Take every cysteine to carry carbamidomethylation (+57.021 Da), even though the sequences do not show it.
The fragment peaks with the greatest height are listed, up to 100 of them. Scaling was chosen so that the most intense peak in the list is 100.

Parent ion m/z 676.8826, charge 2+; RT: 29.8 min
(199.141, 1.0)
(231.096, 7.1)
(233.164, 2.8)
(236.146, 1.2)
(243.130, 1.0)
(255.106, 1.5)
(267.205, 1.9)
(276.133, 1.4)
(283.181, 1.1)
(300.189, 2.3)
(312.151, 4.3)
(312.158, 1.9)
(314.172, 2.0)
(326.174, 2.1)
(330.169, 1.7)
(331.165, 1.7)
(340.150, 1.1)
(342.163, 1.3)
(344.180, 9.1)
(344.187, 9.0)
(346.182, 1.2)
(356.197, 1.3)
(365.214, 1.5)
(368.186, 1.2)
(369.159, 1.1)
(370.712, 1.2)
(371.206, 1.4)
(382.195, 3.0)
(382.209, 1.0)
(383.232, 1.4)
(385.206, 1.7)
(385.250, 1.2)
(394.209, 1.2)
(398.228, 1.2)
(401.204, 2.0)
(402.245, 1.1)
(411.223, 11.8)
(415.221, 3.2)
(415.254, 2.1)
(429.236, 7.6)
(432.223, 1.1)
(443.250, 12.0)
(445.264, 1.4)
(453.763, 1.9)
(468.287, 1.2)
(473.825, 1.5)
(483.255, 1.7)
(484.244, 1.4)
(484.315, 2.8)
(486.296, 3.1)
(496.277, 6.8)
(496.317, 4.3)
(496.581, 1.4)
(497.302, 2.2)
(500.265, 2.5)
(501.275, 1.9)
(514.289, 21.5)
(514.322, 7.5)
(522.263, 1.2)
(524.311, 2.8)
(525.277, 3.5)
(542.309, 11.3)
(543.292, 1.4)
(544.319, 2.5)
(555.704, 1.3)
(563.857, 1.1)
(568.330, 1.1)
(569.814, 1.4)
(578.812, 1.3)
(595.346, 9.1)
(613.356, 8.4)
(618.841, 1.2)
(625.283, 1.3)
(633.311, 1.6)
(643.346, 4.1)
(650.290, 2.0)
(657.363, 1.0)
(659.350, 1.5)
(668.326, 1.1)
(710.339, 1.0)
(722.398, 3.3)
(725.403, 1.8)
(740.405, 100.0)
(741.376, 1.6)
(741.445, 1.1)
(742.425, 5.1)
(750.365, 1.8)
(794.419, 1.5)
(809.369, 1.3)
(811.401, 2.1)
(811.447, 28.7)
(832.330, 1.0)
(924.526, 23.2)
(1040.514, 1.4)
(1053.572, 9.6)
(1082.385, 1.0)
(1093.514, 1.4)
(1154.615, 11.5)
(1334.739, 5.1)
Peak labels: y3 +GNR at 346.182, y6 +TPV at 643.346, y7 +P at 740.405, y7^2 at 370.712, y9 +LA at 924.526, y10 +Q[Deamidated] at 1053.572, y11 +T at 1154.615, b2 +VV at 199.141, b3 +T at 300.189, b4 +Q[Deamidated] at 429.236, b5 +L at 542.309, b6 +A at 613.356, b8 +PT at 811.447, y5-NH3 at 525.277, y7-H2O at 722.398, y9-H2O^2 at 453.763, y12-NH3^2 at 618.841, b4-H2O at 411.223, b5-H2O at 524.311, b6-H2O at 595.346, b8-NH3 at 794.419, a5 at 514.322, internal TQ[Deamidated] at 231.096, internal Q[Deamidated]LA at 314.172, internal TQ[Deamidated]L at 344.180, internal LAPT at 383.232, internal TQ[Deamidated]LA at 415.221, internal VTQ[Deamidated]L at 443.250
ID: VVTQ[Deamidated]LAPTPVGNR
Assignment confidence: near certain
Other possibilities: n/a
Molecular formula: C59H101N17O19 | Share of listed intensity explained: 65% | Bond coverage: 8 of 12 | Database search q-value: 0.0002 | Taxon: Caulobacter vibrioides | Precursor neutral mass: 1351.751 Da | Stretches of unproven order: P9-V10, G11-R13

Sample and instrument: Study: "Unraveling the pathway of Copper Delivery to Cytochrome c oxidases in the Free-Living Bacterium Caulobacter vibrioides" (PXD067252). Sample species: Caulobacter vibrioides NA1000. Sample conditions: strain: NA1000; material: whole cells. Cleavage enzyme: trypsin. Measurements were performed with timsTOF Pro as the instrument.